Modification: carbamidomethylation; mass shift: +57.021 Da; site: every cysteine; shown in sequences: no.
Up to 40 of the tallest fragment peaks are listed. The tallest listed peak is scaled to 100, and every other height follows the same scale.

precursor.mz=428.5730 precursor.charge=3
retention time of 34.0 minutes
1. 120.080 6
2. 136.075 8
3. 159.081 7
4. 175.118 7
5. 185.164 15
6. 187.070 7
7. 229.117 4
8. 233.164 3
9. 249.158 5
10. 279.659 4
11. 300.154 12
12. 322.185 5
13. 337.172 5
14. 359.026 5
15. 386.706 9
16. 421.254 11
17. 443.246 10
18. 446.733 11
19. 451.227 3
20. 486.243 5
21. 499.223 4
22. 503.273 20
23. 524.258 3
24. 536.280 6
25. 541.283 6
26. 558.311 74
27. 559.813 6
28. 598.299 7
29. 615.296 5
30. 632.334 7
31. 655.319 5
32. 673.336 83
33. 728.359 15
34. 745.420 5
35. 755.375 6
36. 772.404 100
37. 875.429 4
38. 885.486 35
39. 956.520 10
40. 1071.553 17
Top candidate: VIDALVDHFVR - 0.99
Modifications: none
Elemental formula: C59H94N16O16
Theoretical neutral mass: 1282.7034 Da
Intensity explained: 78%
Backbone bonds with an ion: 8 of 10
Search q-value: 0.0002
Stretches of unproven order: V1-I2, F9-V10
Annotated peaks:
* 772.404 = y6
* 673.336 = y5
* 558.311 = y4
* 885.486 = y7
* 1071.553 = y9
* 185.164 = a2
* 300.154 = internal-IDA
* 421.254 = y3
* 956.520 = y8
* 443.246 = y7²⁺
* 386.706 = y6²⁺
* 175.118 = y1
* 187.070 = internal-DA
* 120.080 = F immonium
* 755.375 = y6-NH3
* 536.280 = y9²⁺
* 541.283 = y4-NH3
* 337.172 = y5²⁺
* 655.319 = y5-H2O
* 499.223 = internal-VDHF
* 279.659 = y4²⁺
* 229.117 = internal-ID

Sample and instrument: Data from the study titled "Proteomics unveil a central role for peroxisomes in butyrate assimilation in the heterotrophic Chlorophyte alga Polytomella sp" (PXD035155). This one is from Polytomella sp. SAG 198.80. The sample: strain: SAG 198.80; material: cells; medium: HAP medium with acetate (1 gC/L); time: exponential growth phase. Protease for the digest: trypsin. Instrument | Q Exactive HF.